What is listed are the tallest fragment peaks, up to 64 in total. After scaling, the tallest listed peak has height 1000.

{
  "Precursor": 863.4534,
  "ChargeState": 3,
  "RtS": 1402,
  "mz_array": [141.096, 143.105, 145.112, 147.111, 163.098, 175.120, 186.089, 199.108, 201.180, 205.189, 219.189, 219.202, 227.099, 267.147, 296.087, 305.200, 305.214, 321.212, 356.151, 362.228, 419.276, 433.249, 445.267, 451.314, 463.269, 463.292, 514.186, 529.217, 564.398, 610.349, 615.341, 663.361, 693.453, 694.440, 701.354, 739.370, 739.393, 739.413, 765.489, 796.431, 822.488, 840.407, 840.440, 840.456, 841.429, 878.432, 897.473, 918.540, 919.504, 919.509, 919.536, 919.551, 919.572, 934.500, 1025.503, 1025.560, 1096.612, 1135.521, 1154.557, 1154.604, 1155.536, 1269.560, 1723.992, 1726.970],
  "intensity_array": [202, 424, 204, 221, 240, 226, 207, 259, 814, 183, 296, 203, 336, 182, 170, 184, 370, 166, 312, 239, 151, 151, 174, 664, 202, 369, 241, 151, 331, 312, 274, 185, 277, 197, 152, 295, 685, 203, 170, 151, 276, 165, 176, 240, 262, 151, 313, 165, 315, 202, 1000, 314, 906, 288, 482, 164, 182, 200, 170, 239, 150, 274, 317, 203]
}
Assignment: [+304.2054]-GTFETGQEDSAEIPEELK[+304.2054]
Estimated probability: 0.99
Could also be: none found
PTMs: an iTRAQ 8-plex tag on the N-terminus and an iTRAQ 8-plex tag on K18
Molecular formula: C98[13C]14H178N26[15N]2O41
Error: +10.4 ppm
Intensity explained: 28%
Backbone bonds with an ion: 12 of 17
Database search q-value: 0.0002
Ions assigned: b1 at 362.228, b2-18 at 445.267, y1 at 451.314, y2 at 564.398, b3 at 610.349, y3 at 693.453, b4 at 739.393, y4 at 822.488, b5 at 840.440, b6 at 897.473, y5 at 919.536, b7 at 1025.503, b8 at 1154.557

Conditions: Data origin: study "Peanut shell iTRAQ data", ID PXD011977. Sample from Arachis hypogaea. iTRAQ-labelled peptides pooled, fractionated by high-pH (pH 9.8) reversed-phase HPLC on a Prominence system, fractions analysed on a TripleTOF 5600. Conditions of this sample: run type: fraction series; material: shell; extract: high-pH reversed-phase peptide fraction; itraq channels: mixed treatment conditions. Digestion protease: trypsin. Acquired on TripleTOF 5600.